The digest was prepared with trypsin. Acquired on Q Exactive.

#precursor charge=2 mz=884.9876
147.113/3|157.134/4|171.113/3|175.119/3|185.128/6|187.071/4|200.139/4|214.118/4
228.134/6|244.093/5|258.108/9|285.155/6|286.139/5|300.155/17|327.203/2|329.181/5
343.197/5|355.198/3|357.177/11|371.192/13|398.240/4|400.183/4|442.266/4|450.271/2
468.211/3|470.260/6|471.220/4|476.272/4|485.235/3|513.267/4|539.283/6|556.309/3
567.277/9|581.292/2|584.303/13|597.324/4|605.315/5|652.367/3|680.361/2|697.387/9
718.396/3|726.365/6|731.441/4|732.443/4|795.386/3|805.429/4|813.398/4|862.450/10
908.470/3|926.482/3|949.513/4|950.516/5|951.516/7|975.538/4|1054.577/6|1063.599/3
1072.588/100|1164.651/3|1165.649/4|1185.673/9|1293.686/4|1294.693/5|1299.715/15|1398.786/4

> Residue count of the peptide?
17 residues in total.

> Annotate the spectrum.
147.113 = y1, 476.272 = y4, 605.315 = y5, 718.396 = y6, 805.429 = y7, 862.450 = y8, 975.538 = y9, 1072.588 = y10, 1185.673 = y11, 1299.715 = y12, 1398.786 = y13, 185.128 = b2, 300.155 = b3, 371.192 = b4, 470.260 = b5, 584.303 = b6, 697.387 = b7, 1164.651 = b12, 1054.577 = y10-H2O, 567.277 = b6-NH3, 680.361 = b7-NH3, 157.134 = a2, 343.197 = a4, 442.266 = a5, 556.309 = a6, 171.113 = internal AV, 187.071 = internal AD, 200.139 = internal NI-CO, 214.118 = internal VN, 228.134 = internal NI, 258.108 = internal ADA, 285.155 = internal AVN, 286.139 = internal DAV, 327.203 = internal VNI, 355.198 = internal PLGS, 357.177 = internal ADAV, 398.240 = internal AVNI, 400.183 = internal DAVN, 597.324 = internal PLGSLE

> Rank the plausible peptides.
IADAVNIPLGSLEESLK (0.99)

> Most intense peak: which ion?
The ion y10 accounts for m/z 1072.588: the last 10 residues (PLGSLEESLK), charge 1+.

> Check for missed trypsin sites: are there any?
Zero missed sites.

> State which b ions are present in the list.
b2, b3, b4, b5, b6, b7 and b12.

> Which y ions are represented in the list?
y1, y4, y5, y6, y7, y8, y9, y10, y11, y12 and y13.